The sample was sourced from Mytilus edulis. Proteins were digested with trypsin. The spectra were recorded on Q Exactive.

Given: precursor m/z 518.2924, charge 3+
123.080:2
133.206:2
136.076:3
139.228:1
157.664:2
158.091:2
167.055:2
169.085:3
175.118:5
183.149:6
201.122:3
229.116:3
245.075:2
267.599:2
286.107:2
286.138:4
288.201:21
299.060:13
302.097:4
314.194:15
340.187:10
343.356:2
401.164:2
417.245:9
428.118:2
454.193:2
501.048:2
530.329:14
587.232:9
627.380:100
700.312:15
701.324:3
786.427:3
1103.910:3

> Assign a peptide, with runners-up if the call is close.
IDLGDEGLIPLEIR (confidence 99%)

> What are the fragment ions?
y1-17 158.09, y1 175.12, a2 201.12, b2 229.12, int DE 245.08, int DLG 286.14, y2 288.20, int GDE 302.10, y5^2 314.19, int PLE 340.19, int DLGD 401.16, y3 417.25, y4 530.33, y5 627.38, b7 700.31

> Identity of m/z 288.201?
m/z 288.201: y2, the last 2 residues (IR), charge 1+.

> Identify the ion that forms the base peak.
What appears at m/z 627.380 is y5, namely the last 5 residues (PLEIR), charge 1+.